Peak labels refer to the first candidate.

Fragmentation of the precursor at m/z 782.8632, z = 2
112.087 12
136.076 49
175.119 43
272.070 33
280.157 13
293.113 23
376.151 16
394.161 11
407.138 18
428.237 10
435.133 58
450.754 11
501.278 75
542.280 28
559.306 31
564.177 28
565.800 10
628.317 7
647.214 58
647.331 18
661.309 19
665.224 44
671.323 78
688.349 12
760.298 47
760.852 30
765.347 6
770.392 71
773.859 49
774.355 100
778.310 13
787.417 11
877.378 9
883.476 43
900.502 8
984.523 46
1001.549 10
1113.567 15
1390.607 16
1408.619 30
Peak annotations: y1+ +R 175.119 | y4+ +NNR 559.306 | y5+ +E 688.349 | y6+ +V 787.417 | y7+ +L 900.502 | y7++ 450.754 | y8+ +T 1001.549 | y8++ 501.278 | y9++ +E 565.800 | y10++ +Y 647.331 | b2+ +C(+57.02)Q(-17.03) 272.070 | b3+ +Y 435.133 | b4+ +E 564.177 | b5+ +T 665.224 | b6+ +L 778.310 | b7+ +V 877.378 | b11+ 1390.607 | y3-NH3+ 428.237 | y4-NH3+ 542.280 | y5-NH3+ 671.323 | y6-NH3+ 770.392 | y7-NH3+ 883.476 | y8-NH3+ 984.523 | y9-NH3+ 1113.567 | b5-H2O+ 647.214 | b6-H2O+ 760.298 | a3+ 407.138 | precursor-H2O++ 773.859 | precursor-NH3++ 774.355 | int(YE) 293.113 | int(YET-H2O) 376.151 | int(YET) 394.161 | Imm-R-NH3 112.087 | Imm-Y 136.076
Rank 1: C(+57.02)Q(-17.03)YETLVENNRR
Reliability: 90%
Theoretical neutral mass: 1563.7100 Da | Mass error: +1.2 ppm | Intensity explained: 91% | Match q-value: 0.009

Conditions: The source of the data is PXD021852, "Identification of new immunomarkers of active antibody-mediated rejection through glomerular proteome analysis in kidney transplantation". organism=Homo sapiens. Sample conditions: material: laser-microdissected glomeruli from FFPE kidney allograft biopsy. Cleavage enzyme: trypsin. Measurements were performed with Orbitrap Fusion Lumos as the instrument.